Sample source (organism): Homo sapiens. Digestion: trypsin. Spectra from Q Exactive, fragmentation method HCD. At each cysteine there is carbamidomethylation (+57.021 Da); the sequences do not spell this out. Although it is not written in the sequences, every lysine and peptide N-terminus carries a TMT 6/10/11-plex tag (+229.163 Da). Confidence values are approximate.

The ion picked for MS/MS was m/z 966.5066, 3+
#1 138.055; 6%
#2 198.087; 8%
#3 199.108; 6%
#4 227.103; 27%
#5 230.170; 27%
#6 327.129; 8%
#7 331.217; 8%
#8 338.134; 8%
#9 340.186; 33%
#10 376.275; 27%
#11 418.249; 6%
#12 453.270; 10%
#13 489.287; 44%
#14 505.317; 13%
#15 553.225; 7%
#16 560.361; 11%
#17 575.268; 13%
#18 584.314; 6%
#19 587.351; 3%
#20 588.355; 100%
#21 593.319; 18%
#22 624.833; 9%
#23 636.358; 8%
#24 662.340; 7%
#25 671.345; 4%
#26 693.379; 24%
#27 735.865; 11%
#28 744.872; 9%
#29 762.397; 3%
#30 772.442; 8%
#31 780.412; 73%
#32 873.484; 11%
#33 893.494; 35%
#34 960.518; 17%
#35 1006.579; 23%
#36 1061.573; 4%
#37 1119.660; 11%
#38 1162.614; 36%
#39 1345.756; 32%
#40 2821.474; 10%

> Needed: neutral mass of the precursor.
M = (m/z − 1.00728) × 3 = 2896.498 Da.

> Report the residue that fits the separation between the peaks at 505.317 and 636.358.
Observed 131.041, residue mass 131.040, matched to methionine (M).

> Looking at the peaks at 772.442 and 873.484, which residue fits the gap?
A gap of 101.042 fits threonine (T), residue mass 101.048.

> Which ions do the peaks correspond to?
376.275: y1
505.317: y2
636.358: y3
693.379: y4
780.412: y5
893.494: y6
1006.579: y7
1119.660: y8
1345.756: y10
331.217: b1
418.249: b2
489.287: b3
588.355: b4
772.442: b6
873.484: b7
960.518: b8
1061.573: b9
762.397: y5-H2O
560.361: a4
199.108: internal-EP-CO
227.103: internal-EP
340.186: internal-PEL
453.270: internal-PELL
230.170: intact tag

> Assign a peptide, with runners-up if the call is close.
1. TSAVPSTSTM(ox)SQEPELLISGMEK, 90%

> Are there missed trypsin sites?
Missed cleavages: none.

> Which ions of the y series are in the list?
y1, y2, y3, y4, y5, y6, y7, y8 and y10.

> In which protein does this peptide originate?
Stimulator of interferon genes protein (STING1, Q86WV6), residues 348 to 370.